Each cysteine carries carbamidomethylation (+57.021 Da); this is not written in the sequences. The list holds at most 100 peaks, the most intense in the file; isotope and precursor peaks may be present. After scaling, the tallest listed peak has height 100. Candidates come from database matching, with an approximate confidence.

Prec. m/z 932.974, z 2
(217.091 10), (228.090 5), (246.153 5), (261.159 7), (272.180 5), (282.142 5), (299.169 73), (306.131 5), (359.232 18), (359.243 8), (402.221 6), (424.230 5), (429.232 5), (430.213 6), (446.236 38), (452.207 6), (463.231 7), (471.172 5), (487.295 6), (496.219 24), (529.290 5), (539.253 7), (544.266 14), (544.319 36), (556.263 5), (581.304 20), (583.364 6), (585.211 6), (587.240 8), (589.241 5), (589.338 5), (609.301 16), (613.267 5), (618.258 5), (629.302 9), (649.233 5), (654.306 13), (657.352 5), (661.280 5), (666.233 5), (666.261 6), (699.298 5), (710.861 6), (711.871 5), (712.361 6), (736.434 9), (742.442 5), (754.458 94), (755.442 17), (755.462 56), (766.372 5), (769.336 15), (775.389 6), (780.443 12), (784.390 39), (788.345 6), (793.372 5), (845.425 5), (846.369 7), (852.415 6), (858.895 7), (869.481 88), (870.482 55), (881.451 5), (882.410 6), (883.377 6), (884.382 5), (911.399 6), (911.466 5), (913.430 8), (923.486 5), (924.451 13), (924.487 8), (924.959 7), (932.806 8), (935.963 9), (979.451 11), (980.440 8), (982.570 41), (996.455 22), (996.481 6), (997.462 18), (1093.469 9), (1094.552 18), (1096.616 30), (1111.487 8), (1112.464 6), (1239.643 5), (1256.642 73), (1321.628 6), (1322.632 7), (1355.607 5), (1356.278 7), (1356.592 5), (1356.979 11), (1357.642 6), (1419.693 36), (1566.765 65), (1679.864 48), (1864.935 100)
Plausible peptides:
#1 NAIFYCNLDPIGQLAR	very strong, 99%
Explained intensity: 68%
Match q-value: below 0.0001
Organism: Flavobacterium johnsoniae
Order taken from the database: N1-A2, P10-I11, A15-R16
Identified fragments: 246.15 = y2; 261.16 = int(IF); 282.14 = b3-NH3; 299.17 = b3; 359.24 = y3; 446.24 = b4; 471.17 = int(FYC); 487.30 = y4; 544.32 = y5; 581.30 = a5; 585.21 = int(FYCN); 609.30 = b5; 754.46 = y7; 755.46 = y7 isotope; 769.34 = b6; 775.39 = y13-NH3 2+; 869.48 = y8; 870.48 = y8 isotope; 883.38 = b7; 884.38 = b7 isotope; 924.45 = prec-NH3 2+; 924.96 = prec-NH3 2+ isotope; 979.45 = b8-NH3; 982.57 = y9; 996.46 = b8; 997.46 = b8 isotope; 1093.47 = b9-H2O; 1096.62 = y10; 1111.49 = b9; 1256.64 = y11; 1321.63 = b11; 1322.63 = b11 isotope; 1419.69 = y12; 1566.77 = y13; 1679.86 = y14; 1864.94 = prec

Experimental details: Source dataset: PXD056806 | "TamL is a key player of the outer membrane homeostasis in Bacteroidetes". The specimen is from Flavobacterium johnsoniae. Digestion protease: trypsin. Acquired on timsTOF Pro.